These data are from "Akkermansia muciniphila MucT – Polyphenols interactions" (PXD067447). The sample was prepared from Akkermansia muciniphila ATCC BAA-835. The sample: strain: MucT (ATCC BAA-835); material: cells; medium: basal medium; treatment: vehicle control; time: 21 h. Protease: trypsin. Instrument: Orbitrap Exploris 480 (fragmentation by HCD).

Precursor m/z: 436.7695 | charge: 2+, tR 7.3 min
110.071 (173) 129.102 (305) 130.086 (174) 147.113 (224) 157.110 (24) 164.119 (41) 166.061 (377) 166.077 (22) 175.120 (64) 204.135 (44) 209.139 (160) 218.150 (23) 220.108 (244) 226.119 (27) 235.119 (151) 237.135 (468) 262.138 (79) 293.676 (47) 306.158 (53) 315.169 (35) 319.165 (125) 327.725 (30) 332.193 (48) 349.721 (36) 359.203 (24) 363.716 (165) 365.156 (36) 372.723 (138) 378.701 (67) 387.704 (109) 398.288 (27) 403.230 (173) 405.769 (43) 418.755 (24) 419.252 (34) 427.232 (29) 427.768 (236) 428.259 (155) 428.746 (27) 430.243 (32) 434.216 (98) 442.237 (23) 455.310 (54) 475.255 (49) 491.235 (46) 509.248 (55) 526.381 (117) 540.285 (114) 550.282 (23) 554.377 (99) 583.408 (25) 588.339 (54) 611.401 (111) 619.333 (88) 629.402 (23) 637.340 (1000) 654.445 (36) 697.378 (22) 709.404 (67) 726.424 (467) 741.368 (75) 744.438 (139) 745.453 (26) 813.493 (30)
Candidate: RKLGVGDK, almost certain
Elemental formula: C37H69N13O11 | Calculated mass: 871.5240 Da | Bond coverage: 6 of 7 | Protein match: DNA-directed RNA polymerase subunit beta (rpoB, B2UQY2) | Observed mass: 871.524 Da
Peak identities: 129.10: y1-H2O, 130.09: y1-NH3, 147.11: y1, 262.14: y2, 319.17: y3, 363.72: b7^2, 398.29: b3, 427.77: parent-H2O^2, 428.26: parent-NH3^2, 455.31: b4, 475.26: y5, 526.38: a5, 554.38: b5, 583.41: a6, 588.34: y6, 611.40: b6, 709.40: b7-NH3, 726.42: b7